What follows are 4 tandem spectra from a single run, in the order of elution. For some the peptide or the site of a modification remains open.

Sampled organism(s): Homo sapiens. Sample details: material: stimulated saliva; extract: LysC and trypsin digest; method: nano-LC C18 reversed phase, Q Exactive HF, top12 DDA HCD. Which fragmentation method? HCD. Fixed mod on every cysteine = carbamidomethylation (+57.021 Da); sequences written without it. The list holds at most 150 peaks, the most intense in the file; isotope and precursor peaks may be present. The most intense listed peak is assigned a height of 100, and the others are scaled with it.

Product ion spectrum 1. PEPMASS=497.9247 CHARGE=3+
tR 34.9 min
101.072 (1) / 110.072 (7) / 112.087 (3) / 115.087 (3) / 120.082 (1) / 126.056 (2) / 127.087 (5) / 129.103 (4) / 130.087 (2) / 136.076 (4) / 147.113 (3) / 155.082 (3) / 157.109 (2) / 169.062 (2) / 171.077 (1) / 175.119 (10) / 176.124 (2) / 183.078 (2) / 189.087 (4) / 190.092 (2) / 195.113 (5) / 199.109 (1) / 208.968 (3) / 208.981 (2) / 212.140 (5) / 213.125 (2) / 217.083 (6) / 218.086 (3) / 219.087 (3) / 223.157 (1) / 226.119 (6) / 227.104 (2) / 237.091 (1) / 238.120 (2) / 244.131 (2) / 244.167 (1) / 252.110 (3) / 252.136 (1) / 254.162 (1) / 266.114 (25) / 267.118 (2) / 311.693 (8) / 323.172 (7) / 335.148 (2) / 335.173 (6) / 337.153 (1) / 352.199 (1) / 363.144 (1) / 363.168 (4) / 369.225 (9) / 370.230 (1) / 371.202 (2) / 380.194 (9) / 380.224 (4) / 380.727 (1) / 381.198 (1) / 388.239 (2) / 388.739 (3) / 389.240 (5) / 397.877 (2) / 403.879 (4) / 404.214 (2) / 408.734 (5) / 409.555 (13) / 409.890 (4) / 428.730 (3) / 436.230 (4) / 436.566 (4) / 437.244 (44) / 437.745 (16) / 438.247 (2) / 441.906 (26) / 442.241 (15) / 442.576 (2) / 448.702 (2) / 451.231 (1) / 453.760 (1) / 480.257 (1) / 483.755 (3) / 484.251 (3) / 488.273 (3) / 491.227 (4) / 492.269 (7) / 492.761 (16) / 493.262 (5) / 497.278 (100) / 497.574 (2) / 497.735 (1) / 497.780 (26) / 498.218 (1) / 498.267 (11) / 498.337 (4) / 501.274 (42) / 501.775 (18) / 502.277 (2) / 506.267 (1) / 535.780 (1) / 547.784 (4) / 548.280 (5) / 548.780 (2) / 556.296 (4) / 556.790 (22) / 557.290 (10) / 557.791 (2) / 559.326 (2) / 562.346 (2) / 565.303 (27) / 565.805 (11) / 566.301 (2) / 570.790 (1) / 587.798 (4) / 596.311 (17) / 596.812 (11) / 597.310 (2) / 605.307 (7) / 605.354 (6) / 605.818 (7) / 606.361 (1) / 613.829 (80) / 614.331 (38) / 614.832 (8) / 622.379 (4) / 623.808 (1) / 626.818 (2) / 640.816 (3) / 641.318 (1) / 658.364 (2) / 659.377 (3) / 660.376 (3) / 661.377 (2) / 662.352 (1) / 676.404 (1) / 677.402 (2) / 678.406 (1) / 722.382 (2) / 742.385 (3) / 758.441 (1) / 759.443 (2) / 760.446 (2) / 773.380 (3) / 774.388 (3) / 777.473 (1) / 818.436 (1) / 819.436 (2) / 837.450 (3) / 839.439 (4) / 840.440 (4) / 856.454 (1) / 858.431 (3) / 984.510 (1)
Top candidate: (pyro)-QGPPQQGGHPRPPR
Match confidence: firm
PTMs: cyclisation to pyroglutamate on the N-terminus
Elemental formula: C64H98N24O18
Calculated monoisotopic mass: 1490.7491 Da
Precursor mass error: +2.1 ppm
Identified fragments: 175.12 = y1; 369.23 = y3; 622.38 = y5; 311.69 = y5 2+; 759.44 = y6; 380.22 = y6 2+; 408.73 = y7 2+; 437.24 = y8 2+; 501.27 = y9 2+; 565.30 = y10 2+; 613.83 = y11 2+; 409.56 = y11 3+; 662.35 = y12 2+; 441.91 = y12 3+; 169.06 = b2; 266.11 = b3; 363.17 = b4; 491.23 = b5; 157.11 = y1-H2O; 254.16 = y2-H2O; 352.20 = y3-NH3; 605.35 = y5-NH3; 856.45 = y8-NH3; 428.73 = y8-NH3 2+; 984.51 = y9-NH3; 492.76 = y9-NH3 2+; 556.79 = y10-NH3 2+; 238.12 = a3; 335.17 = a4; 127.09 = int(GP-CO); 155.08 = int(GP); 195.11 = int(PP); 226.12 = int(PQ); 252.11 = int(GGH); 252.14 = int(GPP); 323.17 = int(PPQ); 380.19 = int(GPPQ); 451.23 = int(PPQQ); 488.27 = int(HPRP); 101.07 = Imm-Q; 110.07 = Imm-H; 112.09 = Imm-R-NH3; 176.12 = y1 iso1; 267.12 = b3 iso1; 370.23 = y3 iso1; 380.73 = y6 2+ iso1; 381.20 = int(GPPQ) iso1; 409.89 = y11 3+ iso1; 437.75 = y8 2+ iso1; 438.25 = y8 2+ iso2; 442.24 = y12 3+ iso1; 442.58 = y12 3+ iso2; 493.26 = y9-NH3 2+ iso1; 501.78 = y9 2+ iso1; 502.28 = y9 2+ iso2; 557.29 = y10-NH3 2+ iso1; 557.79 = y10-NH3 2+ iso2; 565.81 = y10 2+ iso1; 566.30 = y10 2+ iso2; 606.36 = y5-NH3 iso1; 614.33 = y11 2+ iso1; 614.83 = y11 2+ iso2; 760.45 = y6 iso1

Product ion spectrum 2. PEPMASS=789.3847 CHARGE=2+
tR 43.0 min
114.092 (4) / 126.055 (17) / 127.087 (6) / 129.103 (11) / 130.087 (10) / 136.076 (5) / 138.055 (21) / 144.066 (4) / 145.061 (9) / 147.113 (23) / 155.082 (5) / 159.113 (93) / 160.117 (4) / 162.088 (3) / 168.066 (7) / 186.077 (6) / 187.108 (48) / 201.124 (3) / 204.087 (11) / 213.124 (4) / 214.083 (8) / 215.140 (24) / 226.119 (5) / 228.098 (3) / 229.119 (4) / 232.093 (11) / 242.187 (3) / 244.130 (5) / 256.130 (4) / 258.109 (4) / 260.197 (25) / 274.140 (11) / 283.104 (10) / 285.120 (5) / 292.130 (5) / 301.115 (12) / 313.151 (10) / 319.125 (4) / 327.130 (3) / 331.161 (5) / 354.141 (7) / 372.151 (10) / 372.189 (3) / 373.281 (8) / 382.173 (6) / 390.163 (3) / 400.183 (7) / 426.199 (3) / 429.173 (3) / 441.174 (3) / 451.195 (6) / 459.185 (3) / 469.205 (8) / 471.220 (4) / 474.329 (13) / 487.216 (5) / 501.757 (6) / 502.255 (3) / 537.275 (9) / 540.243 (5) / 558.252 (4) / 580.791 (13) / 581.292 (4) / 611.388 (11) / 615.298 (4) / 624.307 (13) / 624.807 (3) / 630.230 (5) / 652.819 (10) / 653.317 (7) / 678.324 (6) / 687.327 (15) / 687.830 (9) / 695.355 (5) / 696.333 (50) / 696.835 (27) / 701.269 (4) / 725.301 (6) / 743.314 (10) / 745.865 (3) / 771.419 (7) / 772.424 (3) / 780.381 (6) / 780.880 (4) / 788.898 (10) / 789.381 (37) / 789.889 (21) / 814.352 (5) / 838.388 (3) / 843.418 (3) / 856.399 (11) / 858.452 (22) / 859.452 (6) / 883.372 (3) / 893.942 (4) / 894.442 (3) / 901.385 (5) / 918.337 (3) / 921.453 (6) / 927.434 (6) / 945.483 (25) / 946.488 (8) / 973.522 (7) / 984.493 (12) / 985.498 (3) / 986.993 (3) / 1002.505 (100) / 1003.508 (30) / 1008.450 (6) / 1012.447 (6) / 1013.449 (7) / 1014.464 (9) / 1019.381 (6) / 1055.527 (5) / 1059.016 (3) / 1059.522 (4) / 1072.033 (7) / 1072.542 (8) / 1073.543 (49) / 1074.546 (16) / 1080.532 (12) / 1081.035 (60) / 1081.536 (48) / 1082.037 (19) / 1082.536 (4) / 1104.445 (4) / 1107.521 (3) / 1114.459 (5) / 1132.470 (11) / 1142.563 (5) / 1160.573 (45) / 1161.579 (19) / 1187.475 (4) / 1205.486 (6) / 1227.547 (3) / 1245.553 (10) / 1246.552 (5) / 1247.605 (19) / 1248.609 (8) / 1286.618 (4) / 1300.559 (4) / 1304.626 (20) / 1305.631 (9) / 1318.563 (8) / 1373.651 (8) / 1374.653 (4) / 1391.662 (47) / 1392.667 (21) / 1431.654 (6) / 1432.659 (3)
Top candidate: SVSGSSAGSSCHTILK
Match confidence: firm
PTMs: only the fixed ones
Elemental formula: C63H108N20O25S
Calculated monoisotopic mass: 1576.7515 Da
Precursor mass error: +2.1 ppm
Identified fragments: 147.11 = y1; 260.20 = y2; 373.28 = y3; 474.33 = y4; 611.39 = y5; 771.42 = y6; 858.45 = y7; 945.48 = y8; 1002.51 = y9; 501.76 = y9 2+; 1073.54 = y10; 537.28 = y10 2+; 1160.57 = y11; 580.79 = y11 2+; 1247.61 = y12; 624.31 = y12 2+; 1304.63 = y13; 652.82 = y13 2+; 1391.66 = y14; 696.33 = y14 2+; 745.87 = y15 2+; 187.11 = b2; 274.14 = b3; 331.16 = b4; 1104.45 = b12; 1205.49 = b13; 1318.56 = b14; 1431.65 = b15; 129.10 = y1-H2O; 130.09 = y1-NH3; 242.19 = y2-H2O; 984.49 = y9-H2O; 1055.53 = y10-H2O; 1142.56 = y11-H2O; 615.30 = y12-H2O 2+; 1286.62 = y13-H2O; 1373.65 = y14-H2O; 687.33 = y14-H2O 2+; 256.13 = b3-H2O; 313.15 = b4-H2O; 400.18 = b5-H2O; 487.22 = b6-H2O; 558.25 = b7-H2O; 1187.48 = b13-H2O; 1300.56 = b14-H2O; 159.11 = a2; 780.38 = parent-H2O 2+; 789.38 = parent 2+; 145.06 = int(SG); 214.08 = int(SGS-H2O); 215.14 = int(TI); 226.12 = int(VSG-H2O); 232.09 = int(SGS); 244.13 = int(VSG); 319.13 = int(SGSS); 160.12 = a2 iso1; 502.26 = y9 2+ iso1; 581.29 = y11 2+ iso1; 624.81 = y12 2+ iso1; 653.32 = y13 2+ iso1; 687.83 = y14-H2O 2+ iso1; 696.84 = y14 2+ iso1; 772.42 = y6 iso1; 780.88 = parent-H2O 2+ iso1; 789.89 = parent 2+ iso1; 859.45 = y7 iso1; 946.49 = y8 iso1; 985.50 = y9-H2O iso1; 1003.51 = y9 iso1; 1074.55 = y10 iso1; 1161.58 = y11 iso1; 1248.61 = y12 iso1; 1305.63 = y13 iso1; 1374.65 = y14-H2O iso1; 1392.67 = y14 iso1; 1432.66 = b15 iso1

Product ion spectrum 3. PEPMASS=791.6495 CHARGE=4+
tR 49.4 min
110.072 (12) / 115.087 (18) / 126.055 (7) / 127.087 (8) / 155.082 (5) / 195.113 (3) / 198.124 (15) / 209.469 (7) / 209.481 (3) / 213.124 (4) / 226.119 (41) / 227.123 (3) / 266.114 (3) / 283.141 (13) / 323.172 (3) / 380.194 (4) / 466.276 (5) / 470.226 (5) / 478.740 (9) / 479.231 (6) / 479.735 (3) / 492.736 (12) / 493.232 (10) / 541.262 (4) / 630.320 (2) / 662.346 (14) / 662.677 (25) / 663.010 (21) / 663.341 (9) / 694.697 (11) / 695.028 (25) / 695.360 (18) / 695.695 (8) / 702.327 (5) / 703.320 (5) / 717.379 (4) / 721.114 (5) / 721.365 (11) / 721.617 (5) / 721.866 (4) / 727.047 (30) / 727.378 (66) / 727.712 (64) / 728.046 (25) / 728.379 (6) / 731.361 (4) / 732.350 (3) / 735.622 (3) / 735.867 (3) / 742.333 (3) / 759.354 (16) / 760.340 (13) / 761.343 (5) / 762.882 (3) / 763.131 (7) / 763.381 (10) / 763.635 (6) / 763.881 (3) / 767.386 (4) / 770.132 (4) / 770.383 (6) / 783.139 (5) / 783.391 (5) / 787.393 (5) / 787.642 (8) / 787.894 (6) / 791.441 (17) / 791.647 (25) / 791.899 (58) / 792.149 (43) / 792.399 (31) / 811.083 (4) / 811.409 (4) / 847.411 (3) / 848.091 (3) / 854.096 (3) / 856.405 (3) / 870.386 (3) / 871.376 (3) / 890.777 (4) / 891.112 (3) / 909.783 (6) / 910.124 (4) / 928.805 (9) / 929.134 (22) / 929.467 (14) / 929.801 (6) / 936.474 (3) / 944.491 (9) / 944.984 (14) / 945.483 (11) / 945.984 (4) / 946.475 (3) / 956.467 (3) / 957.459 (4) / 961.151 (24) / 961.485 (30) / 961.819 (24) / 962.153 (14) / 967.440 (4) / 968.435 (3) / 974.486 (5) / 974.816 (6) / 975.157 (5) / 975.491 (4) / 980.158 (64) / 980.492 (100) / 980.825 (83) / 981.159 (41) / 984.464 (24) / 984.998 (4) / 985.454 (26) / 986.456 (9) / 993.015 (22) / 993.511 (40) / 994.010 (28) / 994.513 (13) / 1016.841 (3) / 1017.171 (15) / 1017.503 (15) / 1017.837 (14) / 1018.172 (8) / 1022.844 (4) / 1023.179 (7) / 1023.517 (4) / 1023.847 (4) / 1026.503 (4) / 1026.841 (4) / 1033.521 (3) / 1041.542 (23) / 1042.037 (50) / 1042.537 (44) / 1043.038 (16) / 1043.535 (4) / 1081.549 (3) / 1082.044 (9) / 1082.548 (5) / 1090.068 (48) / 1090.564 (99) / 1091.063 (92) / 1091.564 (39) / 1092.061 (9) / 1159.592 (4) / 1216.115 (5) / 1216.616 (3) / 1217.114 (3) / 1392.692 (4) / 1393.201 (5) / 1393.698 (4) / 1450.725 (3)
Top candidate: PQGPPQQGGHPPPPQGRPQGPPQQ(deam)GGHPRPP
Match confidence: fair
Other contenders: PQGPPQQGGHPPPPQGRPQGPPQ(deam)QGGHPRPP, speculative
Same sequence; the site is what is uncertain.
Identified fragments (best match): 213.12 = y2; 466.28 = y4; 717.38 = y7; 974.49 = y9; 1450.73 = y14; 944.98 = y18 2+; 630.32 = y18 3+; 993.51 = y19 2+; 662.68 = y19 3+; 1042.04 = y20 2+; 695.03 = y20 3+; 1090.56 = y21 2+; 727.38 = y21 3+; 1216.12 = y24 2+; 811.08 = y24 3+; 1392.69 = y27 2+; 928.81 = y27 3+; 961.15 = y28 3+; 721.11 = y28 4+; 980.16 = y29 3+; 1022.84 = y30 3+; 767.39 = y30 4+; 226.12 = b2; 283.14 = b3; 380.19 = b4; 847.41 = b9; 984.46 = b10; 492.74 = b10 2+; 541.26 = b11 2+; 1159.59 = b23 2+; 1016.84 = b30 3+; 195.11 = y2-H2O; 957.46 = y9-NH3; 479.23 = y9-NH3 2+; 936.47 = y18-NH3 2+; 985.00 = y19-NH3 2+; 1033.52 = y20-NH3 2+; 1082.04 = y21-NH3 2+; 266.11 = b3-NH3; 967.44 = b10-NH3; 770.38 = b16-H2O 2+; 198.12 = a2; 956.47 = a10; 787.39 = parent-NH3 4+; 791.65 = parent 4+; 127.09 = int(GP-CO); 155.08 = int(GP); 323.17 = int(PPQ); 110.07 = Imm-H; 227.12 = b2 iso1; 479.74 = y9-NH3 2+ iso1; 663.01 = y19 3+ iso1; 663.34 = y19 3+ iso2; 695.36 = y20 3+ iso1; 695.70 = y20 3+ iso2; 721.37 = y28 4+ iso1; 721.62 = y28 4+ iso2; 721.87 = y28 4+ iso3; 727.71 = y21 3+ iso1; 728.05 = y21 3+ iso2; 728.38 = y21 3+ iso3; 787.64 = parent-NH3 4+ iso1; 787.89 = parent-NH3 4+ iso2; 791.90 = parent 4+ iso1; 792.15 = parent 4+ iso2; 792.40 = parent 4+ iso3; 929.13 = y27 3+ iso1; 929.47 = y27 3+ iso2; 929.80 = y27 3+ iso3; 945.48 = y18 2+ iso1; 945.98 = y18 2+ iso2; 961.49 = y28 3+ iso1; 961.82 = y28 3+ iso2; 962.15 = y28 3+ iso3; 968.44 = b10-NH3 iso1; 975.49 = y9 iso1; 980.49 = y29 3+ iso1; 980.83 = y29 3+ iso2; 981.16 = y29 3+ iso3; 994.01 = y19 2+ iso1; 994.51 = y19 2+ iso2; 1023.18 = y30 3+ iso1; 1023.52 = y30 3+ iso2; 1023.85 = y30 3+ iso3; 1042.54 = y20 2+ iso1; 1043.04 = y20 2+ iso2; 1043.54 = y20 2+ iso3; 1082.55 = y21-NH3 2+ iso1; 1091.06 = y21 2+ iso1; 1091.56 = y21 2+ iso2; 1092.06 = y21 2+ iso3; 1216.62 = y24 2+ iso1; 1217.11 = y24 2+ iso2; 1393.20 = y27 2+ iso1; 1393.70 = y27 2+ iso2

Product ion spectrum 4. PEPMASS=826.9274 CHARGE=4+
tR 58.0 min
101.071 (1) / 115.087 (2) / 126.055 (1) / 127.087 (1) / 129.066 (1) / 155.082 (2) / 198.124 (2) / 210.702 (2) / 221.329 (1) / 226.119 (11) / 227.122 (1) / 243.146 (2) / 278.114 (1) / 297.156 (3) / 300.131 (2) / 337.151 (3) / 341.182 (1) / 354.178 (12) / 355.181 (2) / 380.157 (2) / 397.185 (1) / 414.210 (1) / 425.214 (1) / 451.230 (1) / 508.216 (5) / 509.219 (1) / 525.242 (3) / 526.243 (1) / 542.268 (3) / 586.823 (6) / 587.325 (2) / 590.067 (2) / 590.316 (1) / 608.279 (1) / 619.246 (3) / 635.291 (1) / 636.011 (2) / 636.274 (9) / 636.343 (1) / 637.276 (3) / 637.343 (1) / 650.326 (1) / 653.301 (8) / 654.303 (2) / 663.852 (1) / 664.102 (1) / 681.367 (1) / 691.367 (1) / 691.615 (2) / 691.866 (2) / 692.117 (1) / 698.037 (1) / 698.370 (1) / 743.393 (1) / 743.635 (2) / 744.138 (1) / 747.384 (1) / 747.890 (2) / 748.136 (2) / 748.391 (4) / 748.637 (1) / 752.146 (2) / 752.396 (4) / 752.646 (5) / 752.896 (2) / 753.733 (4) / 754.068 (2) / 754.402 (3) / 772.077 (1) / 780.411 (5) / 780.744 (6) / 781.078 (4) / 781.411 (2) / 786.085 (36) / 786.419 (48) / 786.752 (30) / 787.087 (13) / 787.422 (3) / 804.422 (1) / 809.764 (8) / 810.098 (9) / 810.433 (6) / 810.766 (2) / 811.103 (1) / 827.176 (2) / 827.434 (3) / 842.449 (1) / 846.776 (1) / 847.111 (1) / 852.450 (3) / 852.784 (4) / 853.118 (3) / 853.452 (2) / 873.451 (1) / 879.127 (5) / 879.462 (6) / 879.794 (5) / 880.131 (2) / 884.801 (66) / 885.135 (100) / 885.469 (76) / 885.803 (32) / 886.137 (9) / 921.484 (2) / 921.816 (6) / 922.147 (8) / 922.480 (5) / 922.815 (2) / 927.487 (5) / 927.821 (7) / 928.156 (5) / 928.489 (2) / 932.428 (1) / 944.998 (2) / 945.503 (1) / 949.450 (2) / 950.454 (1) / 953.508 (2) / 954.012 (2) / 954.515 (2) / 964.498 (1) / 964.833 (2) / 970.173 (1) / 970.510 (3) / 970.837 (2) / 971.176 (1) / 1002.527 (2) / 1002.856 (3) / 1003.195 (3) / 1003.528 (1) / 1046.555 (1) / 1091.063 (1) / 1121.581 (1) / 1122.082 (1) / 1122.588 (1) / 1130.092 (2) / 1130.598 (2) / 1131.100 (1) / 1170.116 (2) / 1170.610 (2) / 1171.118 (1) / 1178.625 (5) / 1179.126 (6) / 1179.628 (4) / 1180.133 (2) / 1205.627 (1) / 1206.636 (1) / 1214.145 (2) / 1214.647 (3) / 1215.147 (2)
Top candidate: AGGNPQQPQAPPAGQPQGPPRPPQGGRPSRPPQ
Match confidence: good
PTMs: none
Elemental formula: C141H222N50O43
Calculated monoisotopic mass: 3303.6722 Da
Precursor mass error: +2.5 ppm
Identified fragments: 341.18 = y3; 681.37 = y6; 953.51 = y18 2+; 636.01 = y18 3+; 1130.09 = y22 2+; 753.73 = y22 3+; 1178.63 = y23 2+; 786.09 = y23 3+; 1214.15 = y24 2+; 809.76 = y24 3+; 852.45 = y25 3+; 884.80 = y26 3+; 927.49 = y27 3+; 970.17 = y28 3+; 1002.53 = y29 3+; 129.07 = b2; 300.13 = b4; 397.19 = b5; 525.24 = b6; 653.30 = b7; 949.45 = b10; 226.12 = y2-H2O; 945.00 = y18-NH3 2+; 1121.58 = y22-NH3 2+; 1170.12 = y23-NH3 2+; 1205.63 = y24-NH3 2+; 380.16 = b5-NH3; 508.22 = b6-NH3; 635.29 = b7-H2O; 636.27 = b7-NH3; 932.43 = b10-NH3; 101.07 = a2; 127.09 = int(GP-CO); 155.08 = int(GP); 297.16 = int(PQA); 354.18 = int(PQQ); 425.21 = int(QPQA); 451.23 = int(PQQP); 650.33 = int(PQQPQA); 227.12 = y2-H2O iso1; 355.18 = int(PQQ) iso1; 509.22 = b6-NH3 iso1; 526.24 = b6 iso1; 636.34 = y18 3+ iso1; 637.28 = b7-NH3 iso1; 654.30 = b7 iso1; 754.07 = y22 3+ iso1; 754.40 = y22 3+ iso2; 786.42 = y23 3+ iso1; 786.75 = y23 3+ iso2; 787.09 = y23 3+ iso3; 810.10 = y24 3+ iso1; 810.43 = y24 3+ iso2; 810.77 = y24 3+ iso3; 852.78 = y25 3+ iso1; 853.12 = y25 3+ iso2; 853.45 = y25 3+ iso3; 885.14 = y26 3+ iso1; 885.47 = y26 3+ iso2; 885.80 = y26 3+ iso3; 927.82 = y27 3+ iso1; 928.16 = y27 3+ iso2; 928.49 = y27 3+ iso3; 945.50 = y18-NH3 2+ iso1; 950.45 = b10 iso1; 954.01 = y18 2+ iso1; 954.52 = y18 2+ iso2; 970.51 = y28 3+ iso1; 970.84 = y28 3+ iso2; 971.18 = y28 3+ iso3; 1002.86 = y29 3+ iso1; 1003.20 = y29 3+ iso2; 1003.53 = y29 3+ iso3; 1122.08 = y22-NH3 2+ iso1; 1122.59 = y22-NH3 2+ iso2; 1130.60 = y22 2+ iso1; 1131.10 = y22 2+ iso2; 1170.61 = y23-NH3 2+ iso1; 1171.12 = y23-NH3 2+ iso2; 1179.13 = y23 2+ iso1; 1179.63 = y23 2+ iso2; 1180.13 = y23 2+ iso3; 1214.65 = y24 2+ iso1; 1215.15 = y24 2+ iso2